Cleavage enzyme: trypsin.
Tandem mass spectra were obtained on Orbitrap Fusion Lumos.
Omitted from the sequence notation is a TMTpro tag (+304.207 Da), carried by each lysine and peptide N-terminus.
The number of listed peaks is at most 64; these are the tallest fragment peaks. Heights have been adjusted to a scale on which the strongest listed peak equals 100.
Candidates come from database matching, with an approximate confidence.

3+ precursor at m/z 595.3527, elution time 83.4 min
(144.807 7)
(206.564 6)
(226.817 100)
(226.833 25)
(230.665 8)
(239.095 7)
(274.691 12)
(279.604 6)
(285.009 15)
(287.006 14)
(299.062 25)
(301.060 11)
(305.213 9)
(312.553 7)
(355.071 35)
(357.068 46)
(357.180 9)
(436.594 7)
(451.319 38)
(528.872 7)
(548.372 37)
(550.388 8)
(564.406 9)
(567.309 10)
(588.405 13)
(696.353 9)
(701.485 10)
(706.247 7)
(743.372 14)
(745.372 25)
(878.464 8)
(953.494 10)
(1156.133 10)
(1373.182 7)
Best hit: DFELSGIGLPK - almost certain
Precursor error: -0.8 ppm; Intensity explained: 23%; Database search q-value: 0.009; Measured neutral mass: 1783.036 Da; Residues whose order the peaks leave open: D1-F2, L4-G6, I7-L9
Assigned peaks: y1 at 451.319 | y2 at 548.372 | y2 2+ at 274.691 | b6 at 953.494 | b2 at 567.309 | b3 at 696.353 | cleaved tag at 305.213 | b5-H2O at 878.464